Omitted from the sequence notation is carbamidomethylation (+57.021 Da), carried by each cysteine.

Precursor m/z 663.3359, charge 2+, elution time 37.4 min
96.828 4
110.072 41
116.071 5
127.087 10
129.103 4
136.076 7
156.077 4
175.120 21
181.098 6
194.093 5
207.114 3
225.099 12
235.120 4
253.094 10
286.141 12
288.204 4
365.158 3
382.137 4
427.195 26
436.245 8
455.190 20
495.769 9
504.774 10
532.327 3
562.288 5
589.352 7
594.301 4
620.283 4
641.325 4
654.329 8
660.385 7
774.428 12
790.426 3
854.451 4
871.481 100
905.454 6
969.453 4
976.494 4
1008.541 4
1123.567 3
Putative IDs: {"TTDHPNAGPFIR": "very high"}
PTMs: none; Chemical formula: C58H88N18O18; Precursor error: +3.7 ppm; Peptide ends: one end was not made by the enzyme; Order not fixed by the main ion series: P9-F10
Assigned peaks:
96.828 4 none
110.072 41 imm H
116.071 5 none
127.087 10 none
129.103 4 none
136.076 7 none
156.077 4 none
175.120 21 y1
181.098 6 none
194.093 5 none
207.114 3 none
225.099 12 internal DH-CO
235.120 4 internal HP
253.094 10 internal DH
286.141 12 none
288.204 4 y2
365.158 3 none
382.137 4 none
427.195 26 a4
436.245 8 y8^2
455.190 20 b4
495.769 9 none
504.774 10 y9^2
532.327 3 y4
562.288 5 y10^2
589.352 7 y5
594.301 4 none
620.283 4 none
641.325 4 none
654.329 8 p-H2O^2
660.385 7 y6
774.428 12 y7
790.426 3 none
854.451 4 y8-NH3
871.481 100 y8
905.454 6 none
969.453 4 none
976.494 4 none
1008.541 4 y9
1123.567 3 y10

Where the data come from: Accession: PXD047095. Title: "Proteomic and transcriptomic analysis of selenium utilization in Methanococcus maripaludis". The sample derives from Methanococcus maripaludis. The study asks which genes and proteins of the methanogenic archaeon Methanococcus maripaludis respond to selenium supply. Five replicate cultures grown with selenite (culture 0) were serially passaged eight times in selenium-free medium (cultures 1 to 8), and the proteome and transcriptome of selenium-adequate and selenium-depleted cells were compared. Selenium sources and putative transporter mutants were further tested with a reporter strain. Experimental condition: strain: JJ (DSM 2067); genome: CP026606; material: cells; medium: McSe medium. For digestion, trypsin was used. Instrument: Q Exactive (fragmentation by HCD).